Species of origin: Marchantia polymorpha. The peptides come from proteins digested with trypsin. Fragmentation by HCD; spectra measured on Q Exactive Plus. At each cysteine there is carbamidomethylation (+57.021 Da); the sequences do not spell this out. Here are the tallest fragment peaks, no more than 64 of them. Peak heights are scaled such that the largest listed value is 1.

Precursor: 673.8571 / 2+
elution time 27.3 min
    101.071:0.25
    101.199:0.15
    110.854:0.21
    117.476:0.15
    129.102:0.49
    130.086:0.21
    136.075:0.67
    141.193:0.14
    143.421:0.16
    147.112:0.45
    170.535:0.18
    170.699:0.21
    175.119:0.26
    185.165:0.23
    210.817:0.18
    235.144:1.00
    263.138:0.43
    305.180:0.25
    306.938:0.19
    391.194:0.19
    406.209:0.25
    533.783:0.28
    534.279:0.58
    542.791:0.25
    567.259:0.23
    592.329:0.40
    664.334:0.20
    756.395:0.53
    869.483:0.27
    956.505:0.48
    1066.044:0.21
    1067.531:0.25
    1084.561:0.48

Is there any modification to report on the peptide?
No modifications to list.

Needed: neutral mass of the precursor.
1345.700 Da, which is the difference m/z − 1.00728 multiplied by 2.

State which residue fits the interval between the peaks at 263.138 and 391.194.
The step is 128.056; glutamine (Q) has residue mass 128.059 and matches it.

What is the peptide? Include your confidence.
{"YVQSLHQSVSAK": "firm"}

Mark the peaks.
235.144 = a2, 136.075 = imm Y, 534.279 = y10-17^2, 756.395 = y7, 129.102 = y1-18, 1084.561 = y10, 956.505 = y9, 147.112 = y1, 263.138 = b2, 592.329 = y11^2, 533.783 = y10-18^2, 869.483 = y8, 1067.531 = y10-17, 542.791 = y10^2, 305.180 = y3, 101.071 = imm Q, 130.086 = y1-17, 391.194 = b3

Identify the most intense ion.
The peak at m/z 235.144 is the ion a2, which here means the first 2 residues (YV), charge 1+, minus CO.

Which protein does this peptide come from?
C3H1-type domain-containing protein (AXG93_2446s1180, A0A176W9I8), residues 45 to 56 (other genes whose proteins hold it: 1).